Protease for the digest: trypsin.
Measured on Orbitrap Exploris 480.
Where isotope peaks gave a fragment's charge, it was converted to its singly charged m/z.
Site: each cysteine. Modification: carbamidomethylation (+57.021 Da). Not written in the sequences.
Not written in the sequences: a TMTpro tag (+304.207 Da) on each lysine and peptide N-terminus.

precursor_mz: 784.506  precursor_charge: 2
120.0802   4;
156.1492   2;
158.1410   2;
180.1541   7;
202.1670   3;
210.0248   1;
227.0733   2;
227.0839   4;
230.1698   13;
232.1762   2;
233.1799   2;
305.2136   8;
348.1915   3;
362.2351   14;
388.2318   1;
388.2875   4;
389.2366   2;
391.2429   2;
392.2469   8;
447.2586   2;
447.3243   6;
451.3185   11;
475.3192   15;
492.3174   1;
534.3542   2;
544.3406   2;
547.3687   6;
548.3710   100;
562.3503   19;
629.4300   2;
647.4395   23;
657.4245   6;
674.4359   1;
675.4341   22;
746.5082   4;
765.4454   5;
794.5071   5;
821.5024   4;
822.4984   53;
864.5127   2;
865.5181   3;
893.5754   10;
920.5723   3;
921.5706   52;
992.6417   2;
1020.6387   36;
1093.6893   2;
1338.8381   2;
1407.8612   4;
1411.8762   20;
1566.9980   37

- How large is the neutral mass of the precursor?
  The expression (m/z − 1.00728) × 2 evaluates to 1566.997 Da.

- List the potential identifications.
  #1 GISLFVVPK (confidence 0.99)

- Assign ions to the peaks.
  120.0802 -> immonium F, 305.2136 -> tag ion, 348.1915 -> SLF internal, 362.2351 -> b(1), 447.2586 -> SLFV internal, 447.3243 -> a(2), 451.3185 -> y(1), 475.3192 -> b(2), 534.3542 -> a(3), 544.3406 -> b(3)-H2O, 548.3710 -> y(2), 562.3503 -> b(3), 629.4300 -> y(3)-H2O, 647.4395 -> y(3), 657.4245 -> b(4)-H2O, 675.4341 -> b(4), 746.5082 -> y(4), 794.5071 -> a(5), 822.4984 -> b(5), 893.5754 -> y(5), 921.5706 -> b(6), 992.6417 -> a(7), 1020.6387 -> b(7), 1093.6893 -> y(7)

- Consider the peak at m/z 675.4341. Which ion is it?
  The signal at m/z 675.4341 corresponds to b(4), namely the first 4 residues (GISL), charge 1+.

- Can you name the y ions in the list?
  y1, y2, y3, y4, y5 and y7.

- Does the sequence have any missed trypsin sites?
  No.

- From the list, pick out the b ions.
  b1, b2, b3, b4, b5, b6 and b7.